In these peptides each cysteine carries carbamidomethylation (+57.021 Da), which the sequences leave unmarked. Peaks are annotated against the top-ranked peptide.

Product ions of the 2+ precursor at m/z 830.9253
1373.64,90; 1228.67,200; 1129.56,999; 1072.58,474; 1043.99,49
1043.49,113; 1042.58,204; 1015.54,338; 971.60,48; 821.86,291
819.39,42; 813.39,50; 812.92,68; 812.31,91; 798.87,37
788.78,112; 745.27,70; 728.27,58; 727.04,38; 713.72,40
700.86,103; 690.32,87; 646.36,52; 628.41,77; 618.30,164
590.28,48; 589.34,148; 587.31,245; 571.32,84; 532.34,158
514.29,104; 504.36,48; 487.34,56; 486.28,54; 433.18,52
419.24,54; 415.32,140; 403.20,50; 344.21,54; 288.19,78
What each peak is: 288.19 = y2 +LR | 403.20 = y3 +D | 690.32 = y6 +TDA | 819.39 = y7 +E | 1015.54 = y9 +PV | 1072.58 = y10 +G | 1129.56 = y11 +G | 1228.67 = y12 +V | 700.86 = y14^2 +TA | 433.18 = b4 | 532.34 = b5 +V | 646.36 = b7 +GG | 971.60 = b10 +PVE | 1373.64 = b14 | 344.21 = b3-18 | 415.32 = b4-18 | 514.29 = b5-18 | 628.41 = b7-18 | 504.36 = a5 | 618.30 = a7 | 571.32 = b6-18 or y5-18 | 589.34 = y5 or b6 | 821.86 = parent-18^2
Proposed sequence: LFTAVGGPVETDADLR (confidence 99%)
PTMs: none
Chemical formula: C73H117N19O25
Calculated mass: 1659.8468 Da
Bond coverage: 9 of 15
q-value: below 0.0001
Species: Prymnesium parvum

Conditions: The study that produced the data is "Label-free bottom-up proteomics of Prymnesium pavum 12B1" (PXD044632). The sample is from Prymnesium parvum. Conditions of this sample: strain: 12B1; material: lyophilized cell pellet; extract: tryptic peptides (urea/SDS lysate). Enzyme: trypsin. Mass spectrometer: Orbitrap Fusion. Fragmentation method: CID. Expect fragment mass errors of up to 0.5 m/z.